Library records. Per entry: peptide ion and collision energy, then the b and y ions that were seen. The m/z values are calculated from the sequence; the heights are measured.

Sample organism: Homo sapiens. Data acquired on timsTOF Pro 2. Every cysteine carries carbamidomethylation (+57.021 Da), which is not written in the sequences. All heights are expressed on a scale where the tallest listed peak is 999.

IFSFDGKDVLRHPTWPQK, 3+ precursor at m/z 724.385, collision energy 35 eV
{688.875, 999}[y(11)²⁺] {372.224, 885}[y(3)]
{610.287, 785}[b(5)] {1029.531, 742}[y(17)²⁺]
{781.434, 614}[y(13)²⁺] {955.997, 585}[y(16)²⁺]
{756.404, 457}[y(6)] {261.160, 400}[b(2)]
{558.303, 342}[y(4)] {631.362, 185}[y(10)²⁺]

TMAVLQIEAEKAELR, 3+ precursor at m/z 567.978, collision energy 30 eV
{1058.584, 999}[y(9)] {735.420, 856}[y(13)²⁺]
{529.796, 809}[y(9)²⁺] {308.692, 777}[y(5)²⁺]
{593.825, 745}[y(10)²⁺] {616.378, 745}[y(5)]
{699.901, 714}[y(12)²⁺] {816.457, 714}[y(7)]
{288.203, 666}[y(2)] {1186.643, 650}[y(10)]
{945.500, 555}[y(8)] {417.246, 444}[y(3)]
{304.133, 396}[b(3)] {644.344, 396}[b(6)]
{233.095, 380}[b(2)] {650.367, 380}[y(11)²⁺]
{745.420, 365}[y(6)] {403.201, 190}[b(4)]
{488.283, 159}[y(4)]

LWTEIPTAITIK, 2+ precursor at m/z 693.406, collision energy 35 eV
{300.171, 999}[b(2)] {743.466, 879}[y(7)]
{401.218, 598}[b(3)] {856.550, 538}[y(8)]
{985.593, 384}[y(9)] {1086.641, 376}[y(10)]
{545.366, 290}[y(5)] {646.413, 179}[y(6)]
{530.261, 94}[b(4)] {474.329, 85}[y(4)]

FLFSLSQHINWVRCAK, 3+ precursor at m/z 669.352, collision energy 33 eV
{929.991, 999}[y(15)²⁺] {592.311, 899}[y(9)²⁺]
{894.954, 785}[b(14)²⁺] {633.350, 728}[y(5)]
{261.160, 642}[b(2)] {799.915, 628}[y(13)²⁺]
{480.751, 614}[b(8)²⁺] {756.399, 614}[y(12)²⁺]
{930.472, 528}[b(15)²⁺] {1183.615, 514}[y(9)]
{873.449, 500}[y(14)²⁺] {814.938, 357}[b(13)²⁺]
{495.260, 342}[b(4)]

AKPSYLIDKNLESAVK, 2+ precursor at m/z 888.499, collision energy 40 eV
{888.515, 999}[y(8)] {888.483, 725}[b(8)]
{404.250, 656}[y(4)] {1003.542, 500}[y(9)]
{200.139, 441}[b(2)] {1116.626, 421}[y(10)]
{547.287, 274}[b(5)] {646.377, 255}[y(6)]
{384.224, 235}[b(4)] {660.372, 215}[b(6)]
{760.420, 206}[y(7)] {1459.779, 206}[b(13)]
{1016.578, 196}[b(9)] {773.456, 108}[b(7)]
{1229.710, 98}[y(11)] {1372.747, 98}[b(12)]

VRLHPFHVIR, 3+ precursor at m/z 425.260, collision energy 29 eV
{524.330, 999}[y(4)] {506.320, 831}[b(4)]
{387.271, 583}[y(3)] {288.203, 474}[y(2)]
{603.373, 416}[b(5)] {768.452, 387}[y(6)]
{302.190, 357}[b(5)²⁺] {384.729, 343}[y(6)²⁺]
{336.203, 306}[y(5)²⁺] {750.441, 248}[b(6)]
{262.669, 182}[y(4)²⁺] {671.399, 182}[y(5)]
{369.261, 160}[b(3)] {453.259, 160}[y(7)²⁺]

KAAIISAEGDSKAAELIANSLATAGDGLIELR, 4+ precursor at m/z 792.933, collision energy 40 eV
{971.018, 999}[b(20)²⁺] {1044.568, 702}[y(10)]
{700.435, 652}[y(6)] {872.484, 627}[y(8)]
{927.502, 578}[b(19)²⁺] {417.246, 545}[y(3)]
{870.481, 545}[b(18)²⁺] {943.521, 537}[y(9)]
{530.330, 520}[y(4)] {721.878, 520}[b(15)²⁺]
{1063.594, 520}[y(21)²⁺] {384.261, 503}[b(4)]
{621.838, 503}[b(13)²⁺] {1115.605, 429}[y(11)]
{643.414, 421}[y(5)] {1315.722, 380}[y(13)]
{497.345, 355}[b(5)] {778.420, 289}[b(16)²⁺]
{834.962, 256}[b(17)²⁺] {200.139, 248}[b(2)]
{586.320, 248}[b(12)²⁺] {472.264, 239}[y(9)²⁺]
{1668.917, 215}[b(17)] {815.462, 206}[y(7)]
{655.414, 198}[b(7)] {928.510, 198}[y(18)²⁺]
{584.377, 190}[b(6)] {964.028, 190}[y(19)²⁺]
{1171.632, 173}[b(12)] {956.505, 165}[b(10)]
{1313.706, 91}[b(14)] {288.203, 83}[y(2)]
{478.756, 83}[b(10)²⁺] {1228.690, 83}[y(12)]
{1242.669, 83}[b(13)]